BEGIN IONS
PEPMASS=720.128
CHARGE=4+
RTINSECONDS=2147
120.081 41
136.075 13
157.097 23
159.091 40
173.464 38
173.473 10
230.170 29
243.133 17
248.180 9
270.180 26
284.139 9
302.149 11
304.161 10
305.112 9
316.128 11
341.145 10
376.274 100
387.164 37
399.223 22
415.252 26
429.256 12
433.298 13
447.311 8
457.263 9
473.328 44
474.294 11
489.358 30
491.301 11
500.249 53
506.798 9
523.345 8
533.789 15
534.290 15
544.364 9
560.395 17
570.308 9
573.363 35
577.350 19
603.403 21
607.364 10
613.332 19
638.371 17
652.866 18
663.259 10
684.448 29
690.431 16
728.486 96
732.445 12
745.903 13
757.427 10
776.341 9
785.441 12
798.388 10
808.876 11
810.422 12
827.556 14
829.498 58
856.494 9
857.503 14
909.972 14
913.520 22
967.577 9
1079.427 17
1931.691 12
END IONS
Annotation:
376.27,y1 +K[TMT6plex]
489.36,y2 +I
603.40,y3 +N
732.45,y4 +E
829.50,y5 +P
415.25,y5++
474.29,b2 +[TMT6plex]-MI
573.36,b3 +V
341.15,internal-PQD
120.08,immonium F
159.09,immonium W
230.17,tag ion
Rank 1: [TMT6plex]-MIVFPQDNMSDWLELPENIK[TMT6plex]
Match confidence: probable, 90%
Mods: a TMT 6/10/11-plex tag on the N-terminus and a TMT 6/10/11-plex tag on K20
Molecular formula: C125[13C]8H207N27[15N]2O37S2
Monoisotopic mass: 2876.4858 Da
Intensity explained: 31%
Bonds covered: 7 of 19
From protein: Lon protease homolog, mitochondrial (PIM1, G0S8D7)
Protein's organism: Chaetomium thermophilum
Measured neutral mass: 2876.483 Da
Stretches of unproven order: M1-I2, F4-L15
Likely also present: [TMT6plex]-IDDIAVGVVLNELGGSK[TMT6plex]/3 at m/z 719.75, with y4 577.35, y5 690.43, b5 757.43, b6 856.49, b7 913.52

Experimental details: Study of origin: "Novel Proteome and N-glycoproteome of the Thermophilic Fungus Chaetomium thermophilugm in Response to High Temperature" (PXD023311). Species: Thermochaetoides thermophila. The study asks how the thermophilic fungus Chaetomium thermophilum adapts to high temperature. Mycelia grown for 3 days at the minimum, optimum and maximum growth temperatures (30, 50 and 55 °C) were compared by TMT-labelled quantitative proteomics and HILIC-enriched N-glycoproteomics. The sample: strain: CGMCC 3.17990; material: mycelium; medium: CCM medium; time: 3 days growth; temperature: 30, 50 and 55 °C mixed in one TMT set; fraction: 6. enzyme=trypsin. Note that the data were acquired on Q Exactive Plus with HCD fragmentation.